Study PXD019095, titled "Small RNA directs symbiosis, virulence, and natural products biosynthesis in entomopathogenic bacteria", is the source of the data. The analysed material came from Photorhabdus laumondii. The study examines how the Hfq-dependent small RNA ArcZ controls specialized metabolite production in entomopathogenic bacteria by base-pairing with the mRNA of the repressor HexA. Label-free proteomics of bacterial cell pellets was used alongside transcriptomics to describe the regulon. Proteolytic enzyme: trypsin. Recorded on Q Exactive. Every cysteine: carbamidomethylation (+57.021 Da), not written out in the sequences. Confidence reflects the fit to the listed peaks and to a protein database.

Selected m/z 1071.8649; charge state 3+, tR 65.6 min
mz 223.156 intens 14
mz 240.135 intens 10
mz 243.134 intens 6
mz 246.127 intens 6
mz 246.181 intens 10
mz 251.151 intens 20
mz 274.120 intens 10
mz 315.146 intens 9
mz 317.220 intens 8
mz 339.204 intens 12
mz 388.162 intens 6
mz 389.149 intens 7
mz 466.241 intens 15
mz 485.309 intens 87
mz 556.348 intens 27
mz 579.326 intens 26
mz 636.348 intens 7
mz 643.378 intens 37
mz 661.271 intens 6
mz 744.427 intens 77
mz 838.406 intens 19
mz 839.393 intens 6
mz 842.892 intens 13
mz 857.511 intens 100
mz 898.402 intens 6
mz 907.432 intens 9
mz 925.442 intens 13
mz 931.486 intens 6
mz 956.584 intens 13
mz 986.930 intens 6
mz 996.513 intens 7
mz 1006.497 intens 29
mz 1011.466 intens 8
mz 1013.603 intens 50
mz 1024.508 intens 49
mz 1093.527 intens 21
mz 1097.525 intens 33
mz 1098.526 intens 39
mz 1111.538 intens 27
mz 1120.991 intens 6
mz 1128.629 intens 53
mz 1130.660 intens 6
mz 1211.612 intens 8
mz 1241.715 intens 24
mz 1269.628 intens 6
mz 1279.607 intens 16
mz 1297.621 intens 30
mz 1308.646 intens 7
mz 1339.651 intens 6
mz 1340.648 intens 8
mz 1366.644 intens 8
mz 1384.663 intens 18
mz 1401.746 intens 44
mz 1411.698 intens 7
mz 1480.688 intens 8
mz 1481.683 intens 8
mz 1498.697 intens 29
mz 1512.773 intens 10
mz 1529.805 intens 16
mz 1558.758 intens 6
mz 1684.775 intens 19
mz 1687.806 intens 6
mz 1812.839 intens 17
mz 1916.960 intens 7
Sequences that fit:
1. HISQIGSDSVSWSNWQCLDGVITSAPAAVK, probability 99%
Calculated monoisotopic mass: 3212.5561 Da
Precursor error: +5.2 ppm
Explained intensity: 87%
Cleavages seen: 24 of 29
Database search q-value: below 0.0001
Protein's organism: Photorhabdus laumondii
Measured neutral mass: 3212.573 Da
Fragment ions: 223.156 [a2+]; 240.135 [internal APA]; 246.127 [internal SW-CO]; 246.181 [y2+]; 251.151 [b2+]; 274.120 [internal SW]; 315.146 [internal WQ]; 317.220 [y3+]; 339.204 [internal PAAV]; 388.162 [internal WSN]; 389.149 [internal CLD]; 466.241 [b4+]; 485.309 [y5+]; 556.348 [y6+]; 579.326 [b5+]; 636.348 [b6+]; 643.378 [y7+]; 744.427 [y8+]; 838.406 [b8+]; 842.892 [b15++]; 857.511 [y9+]; 898.402 [b16-NH3++]; 907.432 [b9-H2O+]; 925.442 [b9+]; 956.584 [y10+]; 986.930 [b17++]; 996.513 [a10+]; 1006.497 [b10-H2O+]; 1013.603 [y11+]; 1024.508 [b10+]; 1093.527 [b11-H2O+]; 1111.538 [b11+]; 1120.991 [b20-NH3++]; 1128.629 [y12+]; 1241.715 [y13+]; 1269.628 [a12+]; 1279.607 [b12-H2O+]; 1297.621 [b12+]; 1366.644 [b13-H2O+]; 1384.663 [b13+]; 1401.746 [y14+]; 1480.688 [b14-H2O+]; 1481.683 [b14-H2O+ M+1]; 1498.697 [b14+]; 1512.773 [y15-NH3+]; 1529.805 [y15+]; 1684.775 [b15+]; 1812.839 [b16+]; 1916.960 [y18+]